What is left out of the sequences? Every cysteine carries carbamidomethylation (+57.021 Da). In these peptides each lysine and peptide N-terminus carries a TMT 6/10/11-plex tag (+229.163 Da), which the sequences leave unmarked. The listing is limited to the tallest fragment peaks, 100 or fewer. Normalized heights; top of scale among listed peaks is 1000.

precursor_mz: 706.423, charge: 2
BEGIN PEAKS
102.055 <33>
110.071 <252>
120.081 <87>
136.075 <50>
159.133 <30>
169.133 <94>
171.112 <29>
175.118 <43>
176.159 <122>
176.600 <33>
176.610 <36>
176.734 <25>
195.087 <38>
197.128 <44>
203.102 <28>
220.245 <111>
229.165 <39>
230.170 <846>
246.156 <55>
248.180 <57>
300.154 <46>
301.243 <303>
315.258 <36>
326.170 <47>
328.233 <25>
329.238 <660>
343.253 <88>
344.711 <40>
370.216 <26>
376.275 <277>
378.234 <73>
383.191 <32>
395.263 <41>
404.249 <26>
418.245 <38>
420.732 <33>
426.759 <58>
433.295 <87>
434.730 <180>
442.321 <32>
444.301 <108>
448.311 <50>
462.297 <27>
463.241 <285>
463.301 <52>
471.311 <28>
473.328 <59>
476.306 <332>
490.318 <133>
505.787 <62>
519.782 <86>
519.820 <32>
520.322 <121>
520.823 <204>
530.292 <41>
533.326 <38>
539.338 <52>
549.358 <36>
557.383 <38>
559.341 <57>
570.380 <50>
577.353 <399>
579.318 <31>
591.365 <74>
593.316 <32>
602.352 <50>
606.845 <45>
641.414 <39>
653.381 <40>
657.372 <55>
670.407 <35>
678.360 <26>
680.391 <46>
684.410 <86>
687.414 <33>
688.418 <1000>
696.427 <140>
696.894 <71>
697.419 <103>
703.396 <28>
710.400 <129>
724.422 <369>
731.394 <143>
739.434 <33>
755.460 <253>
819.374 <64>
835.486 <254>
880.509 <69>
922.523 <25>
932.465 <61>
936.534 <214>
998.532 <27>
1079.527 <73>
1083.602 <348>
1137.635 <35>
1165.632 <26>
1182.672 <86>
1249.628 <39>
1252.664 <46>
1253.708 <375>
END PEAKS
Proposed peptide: VFTFPTGGK
Probability correct: 99%
Modified residues: only the fixed ones | Formula: C62[13C]8H108N12[15N]2O16 | Explained intensity: 53% | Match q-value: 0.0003 | Source protein: C4-dicarboxylate ABC transporter (DQK91_17960, A0A6P1ZCY8) | Neutral mass: 1410.831 Da | Residues the ladder does not order: none
Peak identities: 120.08 = imm(F), 230.17 = intact tag, 301.24 = a1+, 329.24 = b1+, 344.71 = y5++, 376.28 = y1+, 418.25 = y6++, 433.30 = y2+, 448.31 = a2+, 476.31 = b2+, 490.32 = y3+, 549.36 = a3+, 559.34 = b3-H2O+, 577.35 = b3+, 591.37 = y4+, 670.41 = y5-H2O+, 688.42 = y5+, 696.43 = a4+, 697.42 = prec-H2O++, 724.42 = b4+, 835.49 = y6+, 922.52 = b6+, 936.53 = y7+, 1083.60 = y8+

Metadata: The sample under study is from Oceanidesulfovibrio marinus. The sample: run type: fraction series; strain: CS1; material: cells. The protease used was trypsin. Instrument: Q Exactive Plus; fragmentation: HCD.